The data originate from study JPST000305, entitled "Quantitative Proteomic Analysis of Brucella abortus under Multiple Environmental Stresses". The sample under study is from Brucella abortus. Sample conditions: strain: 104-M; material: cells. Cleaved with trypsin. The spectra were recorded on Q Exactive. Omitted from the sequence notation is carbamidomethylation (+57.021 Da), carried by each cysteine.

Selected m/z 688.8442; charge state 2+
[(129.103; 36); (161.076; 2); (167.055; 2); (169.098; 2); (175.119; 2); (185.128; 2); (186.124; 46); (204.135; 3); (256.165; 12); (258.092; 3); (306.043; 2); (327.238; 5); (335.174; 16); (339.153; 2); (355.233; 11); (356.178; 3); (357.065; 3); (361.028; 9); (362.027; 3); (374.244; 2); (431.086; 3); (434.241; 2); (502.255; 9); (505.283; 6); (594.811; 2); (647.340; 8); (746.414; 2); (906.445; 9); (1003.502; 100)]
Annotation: 175.119 = y1 +R, 647.340 = y7, 746.414 = y8 +V, 906.445 = y9 +C, 1003.502 = y10 +P, 502.255 = y10++, 594.811 = y12++ +GK, 356.178 = b4-H2O, 161.076 = a2, 186.124 = int(GK), 258.092 = int(PC)
Peptide matches: {"GMGKPCVSGAGSLR": "90%"}
Modified residues: only the fixed ones; Formula: C55H97N19O18S2; Error: +2.8 ppm; Bonds covered: 6 of 13; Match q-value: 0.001; Taxon: Brucella abortus; Measured neutral mass: 1375.674 Da